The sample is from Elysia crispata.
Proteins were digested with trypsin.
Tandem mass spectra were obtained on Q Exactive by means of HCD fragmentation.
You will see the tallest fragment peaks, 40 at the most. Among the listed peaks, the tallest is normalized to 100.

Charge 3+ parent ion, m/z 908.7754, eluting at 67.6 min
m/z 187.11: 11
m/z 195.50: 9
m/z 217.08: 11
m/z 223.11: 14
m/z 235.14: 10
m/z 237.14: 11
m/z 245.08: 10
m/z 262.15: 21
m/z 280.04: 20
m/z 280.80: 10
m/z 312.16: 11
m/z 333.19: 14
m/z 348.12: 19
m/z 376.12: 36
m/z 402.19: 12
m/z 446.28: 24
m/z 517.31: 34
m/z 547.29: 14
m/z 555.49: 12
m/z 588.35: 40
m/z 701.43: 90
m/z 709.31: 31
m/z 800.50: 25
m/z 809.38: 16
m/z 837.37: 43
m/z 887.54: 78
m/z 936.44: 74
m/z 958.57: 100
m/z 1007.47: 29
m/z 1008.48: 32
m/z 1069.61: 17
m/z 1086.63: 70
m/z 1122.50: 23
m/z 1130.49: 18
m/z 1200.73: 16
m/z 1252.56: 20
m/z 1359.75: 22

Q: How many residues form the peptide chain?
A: It has 24 residues.

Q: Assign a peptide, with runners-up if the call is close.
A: RTC[+57.0215]YQQVADENC[+57.0215]LQASVIAALASR, very strong, 99%

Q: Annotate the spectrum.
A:
187.11	int(SV)
217.08	int(DE-CO)
245.08	int(DE)
262.15	y2+
333.19	y3+
446.28	y4+
517.31	y5+
588.35	y6+
701.43	y7+
709.31	b5+
800.50	y8+
809.38	a6+
837.37	b6+
887.54	y9+
936.44	b7+
958.57	y10+
1007.47	b8+
1008.48	b8+ M+1
1069.61	y11-NH3+
1086.63	y11+
1122.50	b9+
1359.75	y13+

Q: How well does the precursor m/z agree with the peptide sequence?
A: The expected m/z is 908.7779, making the error -2.8 ppm.